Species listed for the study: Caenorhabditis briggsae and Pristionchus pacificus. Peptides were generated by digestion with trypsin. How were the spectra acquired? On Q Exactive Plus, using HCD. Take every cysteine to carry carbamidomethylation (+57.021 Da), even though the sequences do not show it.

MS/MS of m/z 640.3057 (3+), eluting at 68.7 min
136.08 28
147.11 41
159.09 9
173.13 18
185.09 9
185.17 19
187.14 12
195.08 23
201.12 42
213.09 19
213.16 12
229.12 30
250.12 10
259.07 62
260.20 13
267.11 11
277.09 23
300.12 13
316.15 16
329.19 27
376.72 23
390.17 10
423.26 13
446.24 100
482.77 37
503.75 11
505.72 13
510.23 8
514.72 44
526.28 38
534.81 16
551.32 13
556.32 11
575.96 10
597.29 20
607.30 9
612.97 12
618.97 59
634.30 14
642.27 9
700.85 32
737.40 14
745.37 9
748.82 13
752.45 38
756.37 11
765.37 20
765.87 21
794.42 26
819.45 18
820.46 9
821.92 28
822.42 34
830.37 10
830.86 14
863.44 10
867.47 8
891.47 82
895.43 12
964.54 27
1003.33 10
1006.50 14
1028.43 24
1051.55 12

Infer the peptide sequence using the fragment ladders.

The precursor m/z of 640.3057 at charge 3+ translates to a neutral mass of 1917.895 Da.

y ions read from the C-terminal end; the starting point is water plus a proton (19.018):
y1 147.11: +128.09 = K
y2 260.20: +113.09 = L/I
y3 423.26: +163.06 = Y
y4 551.32: +128.06 = Q
y5 737.40: +186.08 = W
y6 794.42: +57.02 = G
y7 891.47: +97.05 = P
y8 1006.50: +115.03 = D
Last y ion to whole peptide (MH+): 912.40 = a gap of unknown composition

b series, N-terminal residue first, counted from a proton (1.007):
b2 277.09: +276.08 = maybe E + M(+15.99); order not shown
b3 390.17: +113.08 = L/I
b 1028.43: +638.26 = a gap of unknown composition

The complement of y 1006.50 lies 523.24 from b 390.17: a gap of unknown composition

These steps get as far as [276.08 Da]L[523.24 Da]DPGWQYLK, leaving the gaps open. L = Leu or Ile.

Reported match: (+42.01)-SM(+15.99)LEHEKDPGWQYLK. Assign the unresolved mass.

276.08 Da is (+42.01)-SM(+15.99), whose residues add up to 276.078.
523.24 Da is EHEK, whose residues add up to 523.239.
The peptide's calculated mass is 1917.893 Da.

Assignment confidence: high
Marked peaks:
imm Y: 136.08
y1: 147.11
imm W: 159.09
b2-CH4SO: 213.09
b2-H2O: 259.07
y2: 260.20
internal EH: 267.11
b2: 277.09
b3: 390.17
y3: 423.26
y7++: 446.24
y8++: 503.75
b8-H2O++: 505.72
internal HEKD: 510.23
b8++: 514.72
y4: 551.32
y14+++: 597.29
prec-CH4SO+++: 618.97
prec-H2O+++: 634.30
y11++: 700.85
y5: 737.40
internal PGWQYL: 745.37
b12++: 748.82
y12-H2O++: 756.37
y12++: 765.37
y12++ M+1: 765.87
y6: 794.42
y13++: 821.92
y13++ M+1: 822.42
b13++: 830.37
y14-CH4SO++: 863.44
y7: 891.47
y14++: 895.43
y8: 1006.50
b8: 1028.43